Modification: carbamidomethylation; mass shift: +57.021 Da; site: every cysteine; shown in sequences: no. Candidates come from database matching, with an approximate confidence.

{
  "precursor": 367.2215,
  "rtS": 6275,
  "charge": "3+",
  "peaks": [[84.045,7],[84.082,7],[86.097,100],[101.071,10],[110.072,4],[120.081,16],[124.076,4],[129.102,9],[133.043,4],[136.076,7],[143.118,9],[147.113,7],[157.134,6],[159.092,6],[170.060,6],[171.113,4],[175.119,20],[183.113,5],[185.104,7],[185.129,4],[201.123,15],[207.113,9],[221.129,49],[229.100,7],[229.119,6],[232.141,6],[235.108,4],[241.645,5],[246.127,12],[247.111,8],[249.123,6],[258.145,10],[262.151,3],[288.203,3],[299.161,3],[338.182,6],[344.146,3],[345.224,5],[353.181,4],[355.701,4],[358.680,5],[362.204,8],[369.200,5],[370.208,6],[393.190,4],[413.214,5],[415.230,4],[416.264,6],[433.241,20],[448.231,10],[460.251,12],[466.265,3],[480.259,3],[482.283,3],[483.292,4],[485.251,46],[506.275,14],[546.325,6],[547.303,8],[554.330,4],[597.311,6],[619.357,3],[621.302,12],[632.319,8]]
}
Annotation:
84.045: Imm-Q-NH3
84.082: Imm-K-NH3
86.097: Imm-L/I
101.071: a1
129.102: y1-H2O
147.113: y1
258.145: y2-NH3
353.181: b4-NH3
362.204: y3
370.208: b4
415.230: y4-H2O
433.241: y4
466.265: b5-NH3
483.292: b5
546.325: y5
554.330: b6
Likeliest peptide: QAVALAIASQK - 99%
PTMs: none
Chemical formula: C48H86N14O15
Calculated mass: 1098.6397 Da
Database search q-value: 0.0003

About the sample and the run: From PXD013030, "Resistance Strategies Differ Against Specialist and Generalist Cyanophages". Experimental condition: organism: Synechococcus; treatment: cyanophage infection. Enzyme used for proteolysis: trypsin. Run on Q Exactive, fragmented with HCD.